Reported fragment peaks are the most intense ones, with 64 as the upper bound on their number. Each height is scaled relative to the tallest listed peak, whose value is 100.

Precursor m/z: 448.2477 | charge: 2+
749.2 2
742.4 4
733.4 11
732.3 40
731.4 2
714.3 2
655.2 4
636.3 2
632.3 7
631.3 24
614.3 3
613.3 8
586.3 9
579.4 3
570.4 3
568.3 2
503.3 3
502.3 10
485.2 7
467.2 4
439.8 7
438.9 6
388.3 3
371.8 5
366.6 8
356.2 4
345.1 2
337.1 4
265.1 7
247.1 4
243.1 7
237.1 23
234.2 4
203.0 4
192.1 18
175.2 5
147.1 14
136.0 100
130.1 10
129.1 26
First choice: YTENKLK
Reliability: 99%
Calculated monoisotopic mass: 894.4811 Da | Precursor error: -0.3 ppm | Share of listed intensity explained: 49% | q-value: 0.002 | Species: Mus musculus | Order not shown by the fragments: none
Assigned peaks: y1-H2O+ 129.1, y1+ 147.1, a2+ 237.1, y2-NH3+ 243.1, b2-H2O+ 247.1, b2+ 265.1, y3+ 388.3, y4-NH3+ 485.2, y4+ 502.3, y4+ iso1 503.3, y5-H2O+ 613.3, y5+ 631.3, y5+ iso1 632.3, b5+ 636.3, y6-H2O+ 714.3, b6-H2O+ 731.4, y6+ 732.3, y6+ iso1 733.4

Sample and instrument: The sample is from Mus musculus. Recorded for this sample: strain: Swiss; material: brain synaptic membrane fraction; time: postnatal day 15; extract: co-immunoprecipitation, on-bead tryptic digest. The enzyme used for digestion was trypsin. Which instrument and fragmentation? Orbitrap Fusion and HCD. Fragments were measured at unit resolution, so match them within 0.5 m/z.